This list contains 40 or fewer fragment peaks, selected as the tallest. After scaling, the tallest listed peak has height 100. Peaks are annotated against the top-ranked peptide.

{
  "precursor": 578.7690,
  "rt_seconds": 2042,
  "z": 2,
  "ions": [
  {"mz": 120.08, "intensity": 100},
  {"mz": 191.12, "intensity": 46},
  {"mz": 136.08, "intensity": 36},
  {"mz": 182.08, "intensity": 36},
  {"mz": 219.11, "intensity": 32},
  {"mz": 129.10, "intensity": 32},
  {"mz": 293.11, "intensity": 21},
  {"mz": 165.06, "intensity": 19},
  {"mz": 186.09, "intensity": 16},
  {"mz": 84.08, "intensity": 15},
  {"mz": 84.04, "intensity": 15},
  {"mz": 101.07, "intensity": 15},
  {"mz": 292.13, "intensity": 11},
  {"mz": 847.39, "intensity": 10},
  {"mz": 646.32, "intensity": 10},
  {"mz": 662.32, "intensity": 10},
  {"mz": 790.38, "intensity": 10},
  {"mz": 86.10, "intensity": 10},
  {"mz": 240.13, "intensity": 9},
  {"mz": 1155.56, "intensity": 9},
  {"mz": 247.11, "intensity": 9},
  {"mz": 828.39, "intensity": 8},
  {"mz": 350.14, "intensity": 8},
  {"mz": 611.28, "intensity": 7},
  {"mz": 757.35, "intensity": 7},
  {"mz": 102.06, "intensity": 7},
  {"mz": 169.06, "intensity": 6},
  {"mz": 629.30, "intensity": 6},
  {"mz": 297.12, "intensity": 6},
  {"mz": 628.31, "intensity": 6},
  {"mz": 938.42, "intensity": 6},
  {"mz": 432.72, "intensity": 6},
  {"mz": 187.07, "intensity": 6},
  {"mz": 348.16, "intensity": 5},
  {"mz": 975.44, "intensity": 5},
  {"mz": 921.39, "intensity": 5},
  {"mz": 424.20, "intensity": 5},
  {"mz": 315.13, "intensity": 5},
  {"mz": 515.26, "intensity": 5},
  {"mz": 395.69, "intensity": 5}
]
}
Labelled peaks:
| m/z | ion |
|---|---|
| 182.08 | y1 |
| 938.42 | y8 |
| 219.11 | b2 |
| 348.16 | b3 |
| 662.32 | b6 |
| 790.38 | b7 |
| 395.69 | b7 2+ |
| 847.39 | b8 |
| 424.20 | b8 2+ |
| 292.13 | y2-H2O |
| 293.11 | y2-NH3 |
| 350.14 | y3-NH3 |
| 921.39 | y8-NH3 |
| 191.12 | a2 |
| 169.06 | GE-H2O internal |
| 186.09 | QG internal |
| 187.07 | GE internal |
| 297.12 | GEQ-H2O internal |
| 315.13 | GEQ internal |
| 84.08 | imm. K-NH3 |
| 101.07 | imm. Q |
| 102.06 | imm. E |
| 120.08 | imm. F |
| 136.08 | imm. Y |
Proposed sequence: FAEKGEQGQY
Match confidence: 99%
Mods: none
Molecular formula: C51H73N13O18
Calculated mass: 1155.5197 Da
Matched intensity: 72%
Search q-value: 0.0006
Source protein: Ubiquitin carboxyl-terminal hydrolase 14 (USP14, P54578)
Protein positions: 186-195
Order not shown by the fragments: F1-A2, K4-E6

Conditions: Material from Homo sapiens was analysed. Sample conditions: extract: MHC class I immunoprecipitated peptides. The peptides under study were measured in the absence of a protease digestion step. Recorded on orbitrap.